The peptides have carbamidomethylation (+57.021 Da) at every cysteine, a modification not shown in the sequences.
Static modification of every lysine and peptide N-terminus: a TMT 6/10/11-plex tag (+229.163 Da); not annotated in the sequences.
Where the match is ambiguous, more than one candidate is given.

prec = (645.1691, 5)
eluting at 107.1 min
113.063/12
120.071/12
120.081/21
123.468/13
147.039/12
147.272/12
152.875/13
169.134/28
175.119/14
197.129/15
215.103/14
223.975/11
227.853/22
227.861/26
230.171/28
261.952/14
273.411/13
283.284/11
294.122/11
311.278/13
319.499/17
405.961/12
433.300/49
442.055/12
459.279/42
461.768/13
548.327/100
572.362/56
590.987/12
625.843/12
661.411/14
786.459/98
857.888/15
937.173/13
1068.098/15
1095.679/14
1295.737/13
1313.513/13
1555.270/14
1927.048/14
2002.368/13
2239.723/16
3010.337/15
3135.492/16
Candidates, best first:
  TGAIVDVPVGDELLGRVVDALGNAIDGK (confidence 0.90)
Calculated monoisotopic mass: 3220.8073 Da; Precursor mass error: +0.6 ppm; Cleavages seen: 7 of 27
Marked peaks:
433.300  y2
548.327  y3
661.411  y4
459.279  b3
572.362  b4
786.459  b6
1068.098  b19^2+
169.134  int(VP-CO)
197.129  int(VP)
215.103  int(VD)
230.171  whole tag

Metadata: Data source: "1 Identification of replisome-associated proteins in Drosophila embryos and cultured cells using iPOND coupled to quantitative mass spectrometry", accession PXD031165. Source organism: Drosophila melanogaster. Protein cleavage by trypsin. Fragmentation type: HCD.